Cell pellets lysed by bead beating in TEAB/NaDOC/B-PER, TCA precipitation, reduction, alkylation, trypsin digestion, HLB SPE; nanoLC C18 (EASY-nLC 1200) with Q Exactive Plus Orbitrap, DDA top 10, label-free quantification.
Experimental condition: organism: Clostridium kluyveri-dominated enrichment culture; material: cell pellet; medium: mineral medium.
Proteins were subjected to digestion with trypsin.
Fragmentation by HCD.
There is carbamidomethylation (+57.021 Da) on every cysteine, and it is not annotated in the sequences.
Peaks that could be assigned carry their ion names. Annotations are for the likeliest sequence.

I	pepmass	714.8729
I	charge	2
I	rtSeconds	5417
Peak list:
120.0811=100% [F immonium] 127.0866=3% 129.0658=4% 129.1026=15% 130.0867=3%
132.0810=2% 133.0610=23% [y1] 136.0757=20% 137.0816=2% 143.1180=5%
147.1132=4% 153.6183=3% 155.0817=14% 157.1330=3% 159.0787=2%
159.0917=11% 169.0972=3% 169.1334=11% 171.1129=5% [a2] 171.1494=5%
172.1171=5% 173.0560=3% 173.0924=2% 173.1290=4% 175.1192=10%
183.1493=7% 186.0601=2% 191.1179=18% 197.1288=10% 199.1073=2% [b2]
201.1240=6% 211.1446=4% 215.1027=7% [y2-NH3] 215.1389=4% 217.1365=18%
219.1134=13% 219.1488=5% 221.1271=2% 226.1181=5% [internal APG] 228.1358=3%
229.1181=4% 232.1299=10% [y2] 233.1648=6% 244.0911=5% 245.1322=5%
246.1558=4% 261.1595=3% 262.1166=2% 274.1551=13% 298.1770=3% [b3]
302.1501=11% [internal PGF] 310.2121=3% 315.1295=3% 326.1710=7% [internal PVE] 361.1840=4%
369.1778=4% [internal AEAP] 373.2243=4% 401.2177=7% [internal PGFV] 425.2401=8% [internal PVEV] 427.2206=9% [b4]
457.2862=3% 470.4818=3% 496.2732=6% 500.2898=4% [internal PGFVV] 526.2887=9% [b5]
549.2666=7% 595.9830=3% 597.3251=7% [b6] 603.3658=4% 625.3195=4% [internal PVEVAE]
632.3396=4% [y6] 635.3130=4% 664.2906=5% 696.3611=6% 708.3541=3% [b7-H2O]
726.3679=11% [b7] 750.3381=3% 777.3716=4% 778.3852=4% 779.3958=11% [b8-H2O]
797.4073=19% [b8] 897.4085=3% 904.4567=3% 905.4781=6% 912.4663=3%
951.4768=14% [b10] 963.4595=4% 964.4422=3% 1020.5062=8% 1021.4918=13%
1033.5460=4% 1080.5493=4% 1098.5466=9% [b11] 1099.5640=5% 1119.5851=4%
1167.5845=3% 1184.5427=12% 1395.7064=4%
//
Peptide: TPVEVAEAPGFVVN
Estimated confidence: 0.99
Alternative assignments: none
Monoisotopic mass: 1427.7296 Da
Precursor mass error: +1.1 ppm
Neutral mass: 1427.731 Da
Cleavage: one end was not made by the enzyme
Residues the ladder does not order: T1-P2, P9-G10